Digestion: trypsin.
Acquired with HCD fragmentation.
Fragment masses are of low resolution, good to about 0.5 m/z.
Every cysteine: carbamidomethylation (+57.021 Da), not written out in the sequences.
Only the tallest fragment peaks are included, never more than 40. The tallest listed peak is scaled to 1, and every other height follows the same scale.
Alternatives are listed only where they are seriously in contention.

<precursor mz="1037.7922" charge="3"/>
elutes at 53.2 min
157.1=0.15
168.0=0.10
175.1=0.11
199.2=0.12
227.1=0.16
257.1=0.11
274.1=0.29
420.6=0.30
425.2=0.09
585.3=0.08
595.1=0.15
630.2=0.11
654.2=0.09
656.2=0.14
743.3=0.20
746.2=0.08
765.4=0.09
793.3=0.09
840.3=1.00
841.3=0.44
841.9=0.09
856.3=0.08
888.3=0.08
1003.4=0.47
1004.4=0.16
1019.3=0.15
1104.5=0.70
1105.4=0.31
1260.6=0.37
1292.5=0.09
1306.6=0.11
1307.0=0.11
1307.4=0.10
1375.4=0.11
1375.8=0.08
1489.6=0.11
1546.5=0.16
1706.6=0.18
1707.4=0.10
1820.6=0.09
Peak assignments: 175.1: y1; 425.2: y3; 585.3: y4; 656.2: y5; 743.3: y6; 840.3: y7; 420.6: y7++; 1003.4: y8; 1104.5: y9; 1260.6: y11; 1375.4: y12; 1489.6: y13; 1706.6: y15; 1306.6: y23++; 274.1: b2; 1292.5: b11; 157.1: y1-H2O; 841.3: y7 iso1; 1105.4: y9 iso1; 1707.4: y15 iso1
Peptide matches:
1) ICPEPTSSEQYLCGNDGVTYPSACHLR: 99%
Elemental formula: C130H199N37O46S3 | Mass error: +0.5 ppm | Intensity explained: 71% | Backbone bonds with an ion: 15 of 26 | Neutral mass: 3110.355 Da